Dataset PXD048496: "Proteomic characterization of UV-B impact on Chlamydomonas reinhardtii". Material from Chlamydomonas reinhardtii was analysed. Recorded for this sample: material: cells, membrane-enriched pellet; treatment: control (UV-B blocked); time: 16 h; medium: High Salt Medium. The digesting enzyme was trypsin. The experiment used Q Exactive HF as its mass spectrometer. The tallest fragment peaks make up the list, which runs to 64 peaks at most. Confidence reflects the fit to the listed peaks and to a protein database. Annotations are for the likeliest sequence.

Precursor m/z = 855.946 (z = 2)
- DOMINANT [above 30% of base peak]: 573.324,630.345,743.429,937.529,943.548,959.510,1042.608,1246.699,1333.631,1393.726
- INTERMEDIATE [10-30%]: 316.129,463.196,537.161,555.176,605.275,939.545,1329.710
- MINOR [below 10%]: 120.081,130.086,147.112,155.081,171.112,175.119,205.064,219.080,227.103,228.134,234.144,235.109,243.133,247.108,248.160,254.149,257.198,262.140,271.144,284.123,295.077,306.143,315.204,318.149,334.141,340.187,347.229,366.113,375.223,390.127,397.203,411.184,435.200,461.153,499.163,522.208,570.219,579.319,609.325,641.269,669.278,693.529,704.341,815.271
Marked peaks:
y9: 943.548
y6: 630.345
y10: 1042.608
y12: 1246.699
y7: 743.429
y13: 1393.726
y5: 573.324
b6-CH4SO: 605.275
b3: 318.149
b7-CH4SO: 704.341
b6: 669.278
y3: 347.229
y2: 234.144
int(AM(ox)M(ox)): 366.113
b5: 522.208
int(M(ox)M(ox)GF): 499.163
int(GPE): 284.123
y1: 147.112
int(M(ox)M(ox)): 295.077
b2: 171.112
int(PE): 227.103
int(PEL): 340.187
F immonium: 120.081
int(GP): 155.081
int(AM(ox)): 219.080
b3-CH4SO: 254.149
y1-NH3: 130.086
int(M(ox)G): 205.064
int(EL): 243.133
Possible sequences: {"VAM(ox)M(ox)GFVSILGPELSK": "secure"}
Mods: oxidation on M3 and oxidation on M4; Chemical formula: C76H127N17O23S2; Calculated mass: 1709.8732 Da; Explained intensity: 64%; Backbone bonds with an ion: 12 of 15; Protein match: Lhc-like protein Lhl1 (Lhl1, Q5W9T4); Taxon: Chlamydomonas reinhardtii; Precursor neutral mass: 1709.877 Da; Order not shown by the fragments: V1-A2, S8-I9, P12-E13